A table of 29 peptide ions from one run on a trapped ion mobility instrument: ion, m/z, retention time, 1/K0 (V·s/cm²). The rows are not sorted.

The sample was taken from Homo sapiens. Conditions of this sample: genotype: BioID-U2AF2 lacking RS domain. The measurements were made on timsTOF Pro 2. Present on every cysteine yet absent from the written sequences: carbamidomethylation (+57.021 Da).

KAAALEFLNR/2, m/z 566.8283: 53.1 min, 1/K0 0.917
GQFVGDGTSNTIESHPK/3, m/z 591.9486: 38.4 min, 1/K0 0.885
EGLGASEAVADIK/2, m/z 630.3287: 56.1 min, 1/K0 0.987
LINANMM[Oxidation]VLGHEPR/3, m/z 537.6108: 56.4 min, 1/K0 0.872
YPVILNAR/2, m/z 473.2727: 54.5 min, 1/K0 0.846
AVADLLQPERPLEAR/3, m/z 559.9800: 63.2 min, 1/K0 0.888
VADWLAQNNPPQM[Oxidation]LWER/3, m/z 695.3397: 78.7 min, 1/K0 0.883
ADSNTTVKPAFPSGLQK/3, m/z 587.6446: 51.0 min, 1/K0 0.908
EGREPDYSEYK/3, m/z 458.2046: 30.1 min, 1/K0 0.789
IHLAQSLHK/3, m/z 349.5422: 27.7 min, 1/K0 0.713
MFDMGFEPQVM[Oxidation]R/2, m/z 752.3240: 73.1 min, 1/K0 1.025
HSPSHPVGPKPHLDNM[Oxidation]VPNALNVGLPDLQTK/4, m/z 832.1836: 64.1 min, 1/K0 1.025
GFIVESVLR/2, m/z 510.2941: 72.2 min, 1/K0 0.862
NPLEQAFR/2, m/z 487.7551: 53.5 min, 1/K0 0.864
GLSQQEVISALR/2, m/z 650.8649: 63.6 min, 1/K0 0.980
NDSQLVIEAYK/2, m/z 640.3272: 56.6 min, 1/K0 0.960
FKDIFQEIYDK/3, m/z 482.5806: 72.6 min, 1/K0 0.808
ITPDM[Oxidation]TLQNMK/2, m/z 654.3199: 50.7 min, 1/K0 1.000
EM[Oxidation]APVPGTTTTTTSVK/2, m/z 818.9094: 42.1 min, 1/K0 1.079
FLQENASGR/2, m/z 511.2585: 40.7 min, 1/K0 0.877
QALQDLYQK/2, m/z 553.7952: 47.6 min, 1/K0 0.913
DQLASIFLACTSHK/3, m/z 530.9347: 72.4 min, 1/K0 0.881
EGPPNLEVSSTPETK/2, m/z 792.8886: 50.6 min, 1/K0 1.049
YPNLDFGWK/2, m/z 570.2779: 75.3 min, 1/K0 0.919
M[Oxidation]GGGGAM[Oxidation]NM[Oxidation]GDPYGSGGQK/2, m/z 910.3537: 28.5 min, 1/K0 1.070
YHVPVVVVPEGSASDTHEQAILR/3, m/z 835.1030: 65.7 min, 1/K0 1.085
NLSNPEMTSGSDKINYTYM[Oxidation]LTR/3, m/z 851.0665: 62.1 min, 1/K0 0.996
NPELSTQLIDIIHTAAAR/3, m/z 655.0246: 88.0 min, 1/K0 0.918
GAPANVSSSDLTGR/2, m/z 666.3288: 40.7 min, 1/K0 0.983